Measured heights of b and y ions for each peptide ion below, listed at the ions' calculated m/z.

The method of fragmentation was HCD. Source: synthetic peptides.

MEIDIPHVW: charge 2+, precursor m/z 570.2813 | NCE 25
205.097 7 y1
261.090 100 b2
304.166 5 y2
374.174 10 b3
418.702 4 b7++
440.240 8 y7++
441.224 4 y3
468.236 3 b8++
489.201 16 b4
504.761 1 y8++
538.277 61 y4
602.285 7 b5
651.361 18 y5
766.388 45 y6
836.397 3 b7
879.472 87 y7
935.466 5 b8
1008.515 25 y8

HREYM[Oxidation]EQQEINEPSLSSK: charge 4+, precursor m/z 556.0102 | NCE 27
147.113 2 y1
234.145 2 y2
294.167 1 b2
309.676 20 y6++
321.177 8 y3
367.158 1 b5++
373.494 2 b8+++
416.509 6 b9+++
431.679 3 b6++
434.261 4 y4
495.709 18 b7++
521.293 11 y5
535.232 10 b12+++
559.738 40 b8++
586.273 2 b4
618.346 70 y6
624.259 100 b9++
680.801 16 b10++
733.309 2 b5
737.823 18 b11++
747.388 8 y7
802.344 9 b12++
861.431 32 y8
974.515 3 y9
990.410 3 b7

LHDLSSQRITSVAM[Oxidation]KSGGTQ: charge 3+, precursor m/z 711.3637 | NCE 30
147.076 15 y1
248.124 7 y2
251.150 100 b2
305.146 1 y3
362.167 1 y4
366.177 33 b3
449.199 7 y5
469.246 4 b8++
479.261 6 b4
491.237 1 y10++
525.788 3 b9++
566.293 2 b5
576.312 4 b10++
577.294 8 y6
598.303 1 y12++
619.828 5 b11++
653.325 6 b6
669.362 4 b12++
676.354 1 y13++
704.881 6 b13++
724.329 3 y7
778.398 3 b14++
783.899 6 y15++
827.415 16 y16++
883.957 16 y17++
885.962 1 b16++
894.435 2 y9
937.485 1 b8
941.470 54 y18++
942.983 7 b18++
981.467 3 y10
993.507 1 b19++
1010.000 2 y19++
1082.515 1 y11
1337.717 1 b12
1408.754 1 b13

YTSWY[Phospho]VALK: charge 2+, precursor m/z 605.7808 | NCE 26
147.113 7 y1
260.197 4 y2
265.118 38 b2
331.234 5 y3
352.150 1 b3
430.209 4 y6++
430.302 4 y4
473.725 19 y7++
524.249 9 y8++
538.230 1 b4
673.332 22 y5
859.411 23 y6
946.443 100 y7
1047.491 18 y8

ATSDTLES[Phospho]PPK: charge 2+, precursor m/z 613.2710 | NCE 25
147.113 13 y1
173.092 56 b2
244.166 6 y2
341.218 46 y3
375.151 13 b4
426.199 5 y7++
476.199 11 b5
508.217 24 y4
527.229 24 y9++
577.753 20 y10++
589.283 11 b6
637.259 33 y5
718.325 5 b7
750.343 33 y6
851.391 37 y7
966.418 31 y8
982.377 31 b9
1053.450 100 y9

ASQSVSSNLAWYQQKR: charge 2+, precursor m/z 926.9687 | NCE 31
159.076 4 b2
175.119 31 y1
287.135 6 b3
303.214 8 y2
374.167 17 b4
431.272 10 y3
473.235 6 b5
559.331 16 y4
690.855 16 y11++
722.394 38 y5
783.905 10 y13++
847.934 7 y14++
874.427 7 b9
891.450 11 y15++
908.474 52 y6
979.511 56 y7
1092.595 17 y8
1206.638 24 y9
1293.670 33 y10
1380.702 100 y11
1479.770 21 y12
1566.802 21 y13

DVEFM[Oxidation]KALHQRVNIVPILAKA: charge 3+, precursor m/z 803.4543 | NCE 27
215.103 11 b2
218.150 61 y2
289.187 30 y3
344.145 9 b3
402.271 14 y4
612.408 12 y6
661.419 9 y12++
729.949 9 y13++
735.880 8 b12++
822.009 20 y15++
849.443 20 b14++
898.977 80 b15++
947.504 15 b16++
959.575 11 y17++
1004.046 53 b17++
1033.109 9 y18++
1060.588 68 b18++
1096.106 100 b19++
1097.630 20 y19++

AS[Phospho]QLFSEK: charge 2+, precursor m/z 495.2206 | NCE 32
147.113 31 y1
239.043 4 b2
255.632 1 y4++
276.155 14 y2
312.174 2 y5++
363.187 58 y3
367.101 1 b3
510.256 100 y4
623.340 64 y5
751.398 6 y6

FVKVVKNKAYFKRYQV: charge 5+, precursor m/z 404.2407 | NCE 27
118.086 45 y1
246.145 3 y2
247.144 18 b2
338.887 12 b9+++
375.239 22 b3
420.740 17 y6++
472.308 17 b8++
474.307 23 b4
482.273 35 y11+++
502.272 48 y7++
515.296 62 y12+++
537.790 26 y8++
548.319 100 y13+++
565.309 11 y4
591.017 46 y14+++
591.351 71 b14+++
601.838 14 y9++
658.859 21 y10++
693.404 18 y5
722.907 47 y11++
772.441 24 y12++
840.473 15 y6
1003.536 8 y7

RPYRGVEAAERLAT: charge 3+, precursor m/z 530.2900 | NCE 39
120.066 53 y1
191.103 10 y2
254.161 11 b2
287.166 19 b4++
315.677 7 b5++
365.211 3 b6++
417.224 11 b3
429.733 31 b7++
460.288 14 y4
465.251 15 b8++
500.770 28 b9++
565.291 44 b10++
589.330 14 y5
630.347 9 b5
643.342 5 b11++
660.367 29 y6
668.354 13 y12++
716.881 100 y13++
731.405 48 y7
735.402 4 b13++
860.447 22 y8
1016.537 14 y10